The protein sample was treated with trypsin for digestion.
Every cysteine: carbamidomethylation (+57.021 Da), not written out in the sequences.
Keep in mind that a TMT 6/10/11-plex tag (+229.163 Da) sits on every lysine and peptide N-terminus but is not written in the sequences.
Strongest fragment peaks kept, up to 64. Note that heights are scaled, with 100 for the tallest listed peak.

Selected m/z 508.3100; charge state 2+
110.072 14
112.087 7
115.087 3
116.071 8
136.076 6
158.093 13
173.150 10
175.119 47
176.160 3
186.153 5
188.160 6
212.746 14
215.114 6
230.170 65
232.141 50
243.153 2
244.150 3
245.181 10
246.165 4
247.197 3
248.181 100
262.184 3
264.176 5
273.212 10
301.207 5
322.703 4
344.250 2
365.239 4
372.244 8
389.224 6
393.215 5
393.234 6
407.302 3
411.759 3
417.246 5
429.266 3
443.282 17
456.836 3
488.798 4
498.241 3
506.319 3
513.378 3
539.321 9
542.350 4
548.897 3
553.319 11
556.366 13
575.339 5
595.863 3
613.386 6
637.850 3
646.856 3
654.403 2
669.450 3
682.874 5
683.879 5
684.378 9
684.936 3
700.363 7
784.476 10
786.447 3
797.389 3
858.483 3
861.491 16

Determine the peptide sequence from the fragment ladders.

Precursor m/z = 508.3100, charge = 2+, neutral mass = 1014.605 Da.

b-ion series, N-terminus onward, starting at 1.007 (a proton):
b1 301.207: +300.200 = A with the terminal +229.16
b2 372.244: +71.037 = A
b3 443.282: +71.038 = A
b4 556.366: +113.084 = L/I
b5 669.450: +113.084 = L/I
b6 784.476: +115.026 = D
Step from the final b ion to the whole peptide (MH+ - H2O): 213.13 = possibly G + R, or N + V

What the steps support is AAALLD{213.13}; they leave the rest open. Any L could be I.

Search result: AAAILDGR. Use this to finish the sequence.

Gap 213.13 -> GR (213.123)
Its calculated mass is 1014.602 Da, and the precursor gives 1014.605.

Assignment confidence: confident, 99%
Fragment ions:
cleaved tag 230.17
y2 232.14
y1 175.12
b3 443.28
y1-NH3 158.09
b4 556.37
a1 273.21
b6 784.48
b2 372.24
imm(R-NH3) 112.09
y2-NH3 215.11
b1 301.21
b5 669.45
a2 344.25